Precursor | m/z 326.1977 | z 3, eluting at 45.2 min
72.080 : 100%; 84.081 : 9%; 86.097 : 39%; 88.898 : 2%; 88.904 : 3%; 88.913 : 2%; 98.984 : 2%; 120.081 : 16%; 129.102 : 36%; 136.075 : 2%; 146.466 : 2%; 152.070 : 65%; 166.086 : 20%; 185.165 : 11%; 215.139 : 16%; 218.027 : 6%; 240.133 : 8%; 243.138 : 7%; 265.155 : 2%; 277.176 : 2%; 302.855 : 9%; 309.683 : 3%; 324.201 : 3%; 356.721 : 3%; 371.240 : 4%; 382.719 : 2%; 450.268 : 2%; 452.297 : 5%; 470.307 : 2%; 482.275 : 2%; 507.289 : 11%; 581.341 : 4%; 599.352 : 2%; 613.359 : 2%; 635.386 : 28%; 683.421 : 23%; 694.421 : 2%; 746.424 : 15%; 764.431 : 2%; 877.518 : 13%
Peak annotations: 166.086 (y1) | 265.155 (y2) | 450.268 (y4) | 507.289 (y5) | 635.386 (y6) | 764.431 (y7) | 382.719 (y7 2+) | 877.518 (y8) | 356.721 (b7 2+) | 309.683 (y6-NH3 2+) | 746.424 (y7-H2O) | 694.421 (b7-H2O) | 185.165 (a2) | 371.240 (KGGK internal) | 72.080 (imm V) | 84.081 (imm K-NH3) | 86.097 (imm L/I) | 120.081 (imm F)
Candidates, best first:
#1 VLEKGGKVF	0.90
Mods: none
Monoisotopic mass: 975.5753 Da
Matched intensity: 58%
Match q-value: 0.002
Source protein: Poly [ADP-ribose] polymerase 1 (PARP1, P09874)
Position in protein: 545-553
Observed mass: 975.571 Da
Order taken from the database: G6-K7

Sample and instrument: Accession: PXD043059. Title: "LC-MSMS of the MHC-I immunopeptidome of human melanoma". Sample: Homo sapiens. Sample conditions: extract: MHC class I immunoprecipitated peptides. The spectra come from peptides that were not subjected to protease digestion. Tandem mass spectra were obtained on orbitrap.